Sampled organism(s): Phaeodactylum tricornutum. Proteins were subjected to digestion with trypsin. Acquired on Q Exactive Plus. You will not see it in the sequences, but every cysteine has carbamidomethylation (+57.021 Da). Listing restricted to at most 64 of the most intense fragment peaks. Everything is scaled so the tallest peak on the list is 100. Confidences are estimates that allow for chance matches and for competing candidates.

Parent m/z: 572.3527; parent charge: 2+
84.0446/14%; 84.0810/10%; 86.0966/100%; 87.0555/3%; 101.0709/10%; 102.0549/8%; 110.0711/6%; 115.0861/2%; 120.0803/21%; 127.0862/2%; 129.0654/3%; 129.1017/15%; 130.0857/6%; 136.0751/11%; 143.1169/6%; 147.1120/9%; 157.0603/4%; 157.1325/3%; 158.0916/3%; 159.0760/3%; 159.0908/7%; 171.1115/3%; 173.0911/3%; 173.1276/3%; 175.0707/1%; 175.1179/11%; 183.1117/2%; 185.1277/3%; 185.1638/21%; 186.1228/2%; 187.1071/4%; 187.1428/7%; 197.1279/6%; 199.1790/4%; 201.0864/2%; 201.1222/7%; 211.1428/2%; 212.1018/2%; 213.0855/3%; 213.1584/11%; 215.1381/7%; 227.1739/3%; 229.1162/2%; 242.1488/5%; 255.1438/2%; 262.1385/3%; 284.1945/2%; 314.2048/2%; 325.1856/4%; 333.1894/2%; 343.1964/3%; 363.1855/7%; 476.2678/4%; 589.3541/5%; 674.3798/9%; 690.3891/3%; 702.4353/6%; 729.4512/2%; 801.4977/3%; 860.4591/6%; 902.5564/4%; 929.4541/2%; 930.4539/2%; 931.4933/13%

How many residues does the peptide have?
Its length is 11 residues.

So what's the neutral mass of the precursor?
First m/z − 1.00728, then × 2: 1142.691 Da.

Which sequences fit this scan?
GALTVILLTDK (confidence 0.99)

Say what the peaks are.
147.1120 (y(1)) | 262.1385 (y(2)) | 363.1855 (y(3)) | 476.2678 (y(4)) | 589.3541 (y(5)) | 702.4353 (y(6)) | 801.4977 (y(7)) | 902.5564 (y(8)) | 129.0654 (b(2)) | 242.1488 (b(3)) | 343.1964 (b(4)) | 129.1017 (y(1)-H2O) | 130.0857 (y(1)-NH3) | 325.1856 (b(4)-H2O) | 101.0709 (a(2)) | 314.2048 (LTV internal) | 84.0810 (immonium K-NH3) | 86.0966 (immonium L/I)

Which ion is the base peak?
At m/z 86.0966: immonium L/I, corresponding to the immonium ion of leucine or isoleucine.